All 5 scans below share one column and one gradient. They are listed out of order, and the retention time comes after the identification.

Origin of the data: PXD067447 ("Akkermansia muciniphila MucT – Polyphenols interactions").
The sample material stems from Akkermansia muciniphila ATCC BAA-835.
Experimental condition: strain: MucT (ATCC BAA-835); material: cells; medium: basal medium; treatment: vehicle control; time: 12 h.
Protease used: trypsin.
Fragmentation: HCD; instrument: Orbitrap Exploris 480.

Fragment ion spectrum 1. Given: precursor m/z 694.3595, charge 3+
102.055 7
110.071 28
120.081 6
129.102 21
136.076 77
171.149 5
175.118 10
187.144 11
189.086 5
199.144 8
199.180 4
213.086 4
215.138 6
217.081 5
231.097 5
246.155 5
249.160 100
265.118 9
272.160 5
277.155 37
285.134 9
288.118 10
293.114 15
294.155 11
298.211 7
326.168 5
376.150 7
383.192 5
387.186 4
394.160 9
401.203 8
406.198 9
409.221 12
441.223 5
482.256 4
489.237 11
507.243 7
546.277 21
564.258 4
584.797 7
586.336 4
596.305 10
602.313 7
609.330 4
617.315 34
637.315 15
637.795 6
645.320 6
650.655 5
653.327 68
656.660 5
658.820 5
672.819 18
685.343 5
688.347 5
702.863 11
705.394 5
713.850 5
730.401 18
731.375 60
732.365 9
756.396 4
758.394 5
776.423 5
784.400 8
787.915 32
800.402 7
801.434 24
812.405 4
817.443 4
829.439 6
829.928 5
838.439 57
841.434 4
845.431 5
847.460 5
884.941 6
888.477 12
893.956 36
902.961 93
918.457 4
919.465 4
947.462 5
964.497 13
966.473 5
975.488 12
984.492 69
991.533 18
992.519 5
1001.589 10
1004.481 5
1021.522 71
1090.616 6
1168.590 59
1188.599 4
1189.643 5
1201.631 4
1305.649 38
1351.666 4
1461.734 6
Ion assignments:
immonium E	102.055
immonium H	110.071
immonium F	120.081
immonium Y	136.076
y1	175.118
int TI-CO	187.144
int ET-H2O	213.086
int TI	215.138
int ET	231.097
y2	246.155
a2	249.160
int YE-CO	265.118
int TIG	272.160
b2	277.155
int HF	285.134
int YE	293.114
int GVH	294.155
int YET-H2O	376.150
int YET	394.160
int ETIG	401.203
b3	406.198
y3	409.221
int GVHF	441.223
b4-H2O	489.237
b4	507.243
y4	546.277
y10++	584.797
b5-H2O	602.313
y5	617.315
y11++	653.327
y17+++	656.660
precursor-H2O+++	688.347
y12++	702.863
y6	730.401
y13++	731.375
b7	776.423
y14++	787.915
y7	801.434
y15-H2O++	829.439
y15-NH3++	829.928
y15++	838.439
y16-H2O++	893.956
y16++	902.961
b16++	918.457
y8	964.497
y17-H2O++	975.488
y17++	984.492
y9	1021.522
y10	1168.590
y11	1305.649
b12	1351.666
y13	1461.734
Proposed sequence: IYETIGVHFGYAIAHYAR
P(correct): 0.99
Eluted at 33.3 min

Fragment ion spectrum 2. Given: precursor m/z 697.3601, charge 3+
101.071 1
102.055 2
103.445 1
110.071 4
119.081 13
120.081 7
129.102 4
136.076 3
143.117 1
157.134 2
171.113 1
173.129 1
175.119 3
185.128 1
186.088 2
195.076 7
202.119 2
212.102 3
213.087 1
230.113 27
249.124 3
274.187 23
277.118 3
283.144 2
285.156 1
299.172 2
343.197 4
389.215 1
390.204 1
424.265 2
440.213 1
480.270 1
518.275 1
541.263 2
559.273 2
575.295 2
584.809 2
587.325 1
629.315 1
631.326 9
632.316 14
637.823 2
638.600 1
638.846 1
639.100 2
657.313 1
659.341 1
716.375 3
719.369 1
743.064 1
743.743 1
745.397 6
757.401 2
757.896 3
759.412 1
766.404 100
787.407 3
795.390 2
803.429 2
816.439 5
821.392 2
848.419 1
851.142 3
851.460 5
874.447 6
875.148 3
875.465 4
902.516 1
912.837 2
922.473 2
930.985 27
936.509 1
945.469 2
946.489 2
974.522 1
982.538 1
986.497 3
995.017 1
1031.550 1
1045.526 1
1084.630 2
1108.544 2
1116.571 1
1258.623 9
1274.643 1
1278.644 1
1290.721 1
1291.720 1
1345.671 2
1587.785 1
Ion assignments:
immonium Q	101.071
immonium E	102.055
immonium Y	136.076
int AV-CO	143.117
int AL-CO	157.134
int AV	171.113
y1	175.119
int AL	185.128
a2	202.119
b2-H2O	212.102
b2-NH3	213.087
b2	230.113
y2	274.187
b3	343.197
y3	389.215
int PRAV	424.265
b5-H2O	541.263
b5	559.273
y4	575.295
b11-NH3++	629.315
y5	632.316
b11++	637.823
int PRAVYE	716.375
y6	745.397
y13-H2O++	757.401
y13-NH3++	757.896
y13++	766.404
b7-NH3	795.390
y7	816.439
y15++	874.447
y16-NH3++	922.473
y16++	930.985
y8	945.469
b9	982.538
y17-NH3++	986.497
y17++	995.017
y9	1108.544
b11	1274.643
y11	1278.644
b12	1345.671
Proposed sequence: TQLTDPRAVYEALGWDVR
P(correct): 0.99
Eluted at 40.6 min

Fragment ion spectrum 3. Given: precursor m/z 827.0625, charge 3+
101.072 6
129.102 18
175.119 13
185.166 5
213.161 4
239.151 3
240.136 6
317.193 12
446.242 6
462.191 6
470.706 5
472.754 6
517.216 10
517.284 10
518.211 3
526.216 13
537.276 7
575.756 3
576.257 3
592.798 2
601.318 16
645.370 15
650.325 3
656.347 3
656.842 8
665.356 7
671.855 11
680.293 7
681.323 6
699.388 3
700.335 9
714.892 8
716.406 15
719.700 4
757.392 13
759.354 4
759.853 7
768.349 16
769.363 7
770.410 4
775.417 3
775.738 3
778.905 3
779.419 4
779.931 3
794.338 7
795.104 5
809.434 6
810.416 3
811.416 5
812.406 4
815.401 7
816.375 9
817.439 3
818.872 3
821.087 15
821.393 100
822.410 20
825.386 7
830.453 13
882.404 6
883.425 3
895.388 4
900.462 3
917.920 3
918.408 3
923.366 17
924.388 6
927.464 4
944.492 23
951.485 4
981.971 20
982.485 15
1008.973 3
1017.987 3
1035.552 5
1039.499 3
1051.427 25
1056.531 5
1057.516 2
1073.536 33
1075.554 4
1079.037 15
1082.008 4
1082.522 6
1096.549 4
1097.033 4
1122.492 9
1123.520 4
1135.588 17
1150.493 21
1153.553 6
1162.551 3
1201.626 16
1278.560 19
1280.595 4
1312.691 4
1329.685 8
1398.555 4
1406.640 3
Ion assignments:
immonium Q	101.072
y1	175.119
y3	317.193
y4	446.242
b7++	462.191
y9++	472.754
b4	517.216
b8++	526.216
y10++	537.276
b9++	575.756
b9++ 13C	576.257
y11-NH3++	592.798
y11++	601.318
y6	645.370
y12-H2O++	656.347
y12-NH3++	656.842
y12++	665.356
b5	680.293
y7-NH3	699.388
y13++	714.892
y7	716.406
b12-H2O++	759.354
b12-H2O++ 13C	759.853
b12++	768.349
y14-NH3++	770.410
y14++	778.905
b6	794.338
b13-H2O++	816.375
precursor-NH3+++	821.393
b13++	825.386
y8	830.453
b14++	882.404
y16++	900.462
b15++	917.920
b7	923.366
y9-NH3	927.464
y9	944.492
b16++	981.971
b17-NH3++	1008.973
y18++	1039.499
b8	1051.427
y10	1073.536
b18++	1082.008
b9	1150.493
y11	1201.626
b10	1278.560
y12	1329.685
b11	1406.640
Proposed sequence: MRNDYNEQVQKENNAKAEAAR
P(correct): 0.99
Eluted at 9.6 min

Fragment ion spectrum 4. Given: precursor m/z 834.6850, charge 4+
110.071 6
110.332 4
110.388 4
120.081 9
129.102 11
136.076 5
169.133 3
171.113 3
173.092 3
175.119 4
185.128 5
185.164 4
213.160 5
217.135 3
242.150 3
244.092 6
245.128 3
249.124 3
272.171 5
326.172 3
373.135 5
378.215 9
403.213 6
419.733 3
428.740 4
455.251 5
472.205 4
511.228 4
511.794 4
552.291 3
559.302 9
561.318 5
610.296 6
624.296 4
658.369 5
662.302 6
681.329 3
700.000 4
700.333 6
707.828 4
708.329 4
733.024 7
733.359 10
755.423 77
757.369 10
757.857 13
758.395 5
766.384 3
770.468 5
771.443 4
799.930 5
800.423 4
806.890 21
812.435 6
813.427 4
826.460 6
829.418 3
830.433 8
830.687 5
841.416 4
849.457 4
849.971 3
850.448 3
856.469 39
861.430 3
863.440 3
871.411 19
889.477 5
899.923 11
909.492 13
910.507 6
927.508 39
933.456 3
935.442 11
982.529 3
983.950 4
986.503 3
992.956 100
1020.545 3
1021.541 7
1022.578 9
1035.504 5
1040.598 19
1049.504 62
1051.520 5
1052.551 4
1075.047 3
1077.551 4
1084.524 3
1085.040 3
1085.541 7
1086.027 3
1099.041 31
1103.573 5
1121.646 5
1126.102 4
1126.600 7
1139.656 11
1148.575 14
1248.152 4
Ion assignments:
immonium H	110.071
int VA	171.113
int AT	173.092
y1	175.119
int LA	185.128
int LV-CO	185.164
int LV	213.160
int GAD	244.092
y2	272.171
int EGAD	373.135
y7++	378.215
y3	403.213
y8-H2O++	419.733
y8++	428.740
y9-H2O++	455.251
b6	511.228
y10-H2O++	511.794
y5	559.302
b7	610.296
y6	658.369
b20+++	662.302
b8	681.329
b21+++	700.000
b21+++ 13C	700.333
b14++	707.828
b14++ 13C	708.329
b22+++	733.024
b22+++ 13C	733.359
y7	755.423
b15++	757.369
b16++	806.890
precursor-NH3++++	830.433
precursor-NH3++++ 13C	830.687
y8	856.469
b17++	871.411
b18++	899.923
y26+++	909.492
y9	927.508
b19++	935.442
b20-H2O++	983.950
b20++	992.956
y10-H2O	1022.578
y10	1040.598
b21++	1049.504
b22++	1099.041
y11-H2O	1121.646
y11	1139.656
b23++	1148.575
Proposed sequence: SSGAAHVASTRMEEVVEGADLVVLATPVGVMPR
P(correct): 0.99
Eluted at 43.9 min

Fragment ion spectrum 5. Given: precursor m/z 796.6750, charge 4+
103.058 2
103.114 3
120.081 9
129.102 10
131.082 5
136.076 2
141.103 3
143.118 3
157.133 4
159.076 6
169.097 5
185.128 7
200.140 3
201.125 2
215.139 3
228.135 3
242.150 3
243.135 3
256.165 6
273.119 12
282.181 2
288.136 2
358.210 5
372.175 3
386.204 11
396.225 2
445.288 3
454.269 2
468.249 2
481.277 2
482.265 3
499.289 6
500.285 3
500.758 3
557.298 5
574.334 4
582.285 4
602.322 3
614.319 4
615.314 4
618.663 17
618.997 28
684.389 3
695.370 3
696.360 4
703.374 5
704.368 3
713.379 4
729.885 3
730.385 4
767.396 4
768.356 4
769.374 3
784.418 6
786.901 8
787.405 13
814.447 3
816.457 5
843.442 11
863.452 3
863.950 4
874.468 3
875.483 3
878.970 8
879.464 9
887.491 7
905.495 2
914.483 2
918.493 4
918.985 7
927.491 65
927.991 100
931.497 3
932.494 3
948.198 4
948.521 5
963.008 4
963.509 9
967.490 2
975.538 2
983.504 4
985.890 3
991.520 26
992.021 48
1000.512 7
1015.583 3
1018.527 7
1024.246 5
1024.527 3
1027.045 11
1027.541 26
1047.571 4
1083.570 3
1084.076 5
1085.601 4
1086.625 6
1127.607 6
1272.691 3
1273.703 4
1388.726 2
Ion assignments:
immonium F	120.081
y1-H2O	129.102
a2	131.082
int AP-CO	141.103
int LA-CO	157.133
b2	159.076
int AP	169.097
int LA	185.128
y2-H2O	200.140
y2-NH3	201.125
int IE-CO	215.139
int NL	228.135
int LAG	242.150
int IE	243.135
b3	273.119
int PAL	282.181
a4	358.210
int IEE	372.175
b4	386.204
int PALN	396.225
y4	445.288
b5-H2O	481.277
b5-NH3	482.265
b5	499.289
y5-NH3	557.298
y5	574.334
int PALNAD	582.285
b6	614.319
y18+++	618.663
y18+++ 13C	618.997
b7-H2O	695.370
b7-NH3	696.360
y6	703.374
b7	713.379
y14++	729.885
y14++ 13C	730.385
b8-NH3	767.396
b8	784.418
y15++	786.901
y15++ 13C	787.405
y7	816.457
y16++	843.442
y17++	878.970
y17++ 13C	879.464
y8	887.491
y18-H2O++	918.493
y18-NH3++	918.985
y18++	927.491
y18++ 13C	927.991
b9	931.497
b9 13C	932.494
y19++	963.008
y19++ 13C	963.509
y20++	991.520
y20++ 13C	992.021
b10-H2O	1000.512
y9	1015.583
b10	1018.527
y21++	1027.045
y21++ 13C	1027.541
y22++	1083.570
y22++ 13C	1084.076
y10	1086.625
y12	1272.691
y12 13C	1273.703
Proposed sequence: SANLLDVAFSLAGAPALNADADAKAIEEARAK
P(correct): 0.99
Eluted at 50.4 min